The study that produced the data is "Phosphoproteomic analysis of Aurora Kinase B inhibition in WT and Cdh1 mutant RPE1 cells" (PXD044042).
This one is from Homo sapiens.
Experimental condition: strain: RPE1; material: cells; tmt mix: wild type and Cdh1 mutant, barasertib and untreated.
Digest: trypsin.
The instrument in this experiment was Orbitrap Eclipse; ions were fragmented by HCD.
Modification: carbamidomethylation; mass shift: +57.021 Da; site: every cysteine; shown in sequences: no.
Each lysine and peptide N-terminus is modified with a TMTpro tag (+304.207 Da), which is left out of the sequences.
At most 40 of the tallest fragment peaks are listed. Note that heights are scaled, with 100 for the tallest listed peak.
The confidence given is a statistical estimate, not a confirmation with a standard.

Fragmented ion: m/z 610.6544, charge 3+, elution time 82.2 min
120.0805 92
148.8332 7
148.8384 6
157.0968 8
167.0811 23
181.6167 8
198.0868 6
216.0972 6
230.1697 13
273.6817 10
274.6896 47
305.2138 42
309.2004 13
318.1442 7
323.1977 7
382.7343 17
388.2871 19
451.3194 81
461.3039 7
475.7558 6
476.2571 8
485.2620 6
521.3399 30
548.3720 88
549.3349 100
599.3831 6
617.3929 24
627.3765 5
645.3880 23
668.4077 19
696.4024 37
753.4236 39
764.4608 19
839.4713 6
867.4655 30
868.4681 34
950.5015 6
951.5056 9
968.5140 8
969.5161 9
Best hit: PFFGNTFS(+79.97)PK - 0.99
PTMs: phosphorylation on S8
Precursor error: +0.2 ppm
Bond coverage: 7 of 9
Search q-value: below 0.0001
Protein: Protein chibby homolog 1 (CBY1, Q9Y3M2)
Residues: 2-11
Organism: Homo sapiens
Precursor neutral mass: 1828.941 Da
Residues the ladder does not order: P1-F2, F7-S8
Marked peaks:
ion	m/z
imm. F	120.0805
NT-H2O internal	198.0868
NT internal	216.0972
y2^2	274.6896
tag ion	305.2138
y3-H3PO4^2	309.2004
y4-H3PO4^2	382.7343
y1	451.3194
a2	521.3399
y2	548.3720
b2	549.3349
y3-H3PO4	617.3929
a3	668.4077
b3	696.4024
b4	753.4236
y4-H3PO4	764.4608
a5	839.4713
b5	867.4655
b6-H2O	950.5015
b6	968.5140
b6+i	969.5161